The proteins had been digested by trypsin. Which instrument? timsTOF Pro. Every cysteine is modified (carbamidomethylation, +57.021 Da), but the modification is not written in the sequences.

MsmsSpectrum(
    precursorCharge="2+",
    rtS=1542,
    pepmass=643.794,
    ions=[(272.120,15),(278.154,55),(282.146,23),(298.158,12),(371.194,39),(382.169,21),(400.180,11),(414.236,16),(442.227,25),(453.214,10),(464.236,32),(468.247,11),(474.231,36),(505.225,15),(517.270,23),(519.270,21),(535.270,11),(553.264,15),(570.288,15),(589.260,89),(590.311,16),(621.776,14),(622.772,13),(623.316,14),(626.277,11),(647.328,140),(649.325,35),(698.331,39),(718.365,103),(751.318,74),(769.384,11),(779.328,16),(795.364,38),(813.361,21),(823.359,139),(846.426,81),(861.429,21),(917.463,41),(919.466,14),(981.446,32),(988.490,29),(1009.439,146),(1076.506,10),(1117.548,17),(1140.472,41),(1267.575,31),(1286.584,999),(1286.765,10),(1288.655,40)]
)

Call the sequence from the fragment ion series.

Converting the precursor at m/z 643.794 (2+) to neutral mass gives 1285.573 Da.

y series read C-terminus first; origin at water plus a proton (19.018):
y2 278.154: +259.136 = perhaps K + M (order unknown)
y3 464.236: +186.082 = W
y4 535.270: +71.034 = A
y5 698.331: +163.061 = Y
y6 813.361: +115.030 = D
Subtract the last y ion from the whole peptide (MH+): 473.22 = a stretch that the mass alone does not identify

b ions in order from the N-terminus, measured from a proton (1.007):
b ion 474.231: +473.224 = a stretch that the mass alone does not identify
b ion 589.260: +115.029 = D
b ion 823.359: +234.099 = perhaps A + Y, or F + S, or H + P (order unknown)
b ion 1009.439: +186.080 = W
b ion 1140.472: +131.033 = M
From the final b ion to the full peptide (MH+, water subtracted): 128.10 = K

Putting the steps together: [473.224 Da]DYAWMK. This is not a full sequence.

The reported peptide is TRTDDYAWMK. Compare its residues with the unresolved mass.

TRTD accounts for the 473.224 gap (calc. 473.223).
Whole peptide: calculated 1285.576 Da, measured 1285.573.

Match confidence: 99%
Ion assignments: 278.15: y2, 464.24: y3, 474.23: b4, 505.23: b8²⁺, 535.27: y4, 589.26: b5, 698.33: y5, 795.36: a7, 813.36: y6, 823.36: b7, 981.45: a8, 1009.44: b8, 1140.47: b9, 1286.58: precursor
Probably co-isolated: GIEAAQAGAACLR [z=2] - 371.19: b4, 442.23: b5, 519.27: y4, 570.29: b6, 590.31: y5, 647.33: y6, 718.37: y7, 769.38: b9, 846.43: y8, 917.46: y9, 1117.55: y11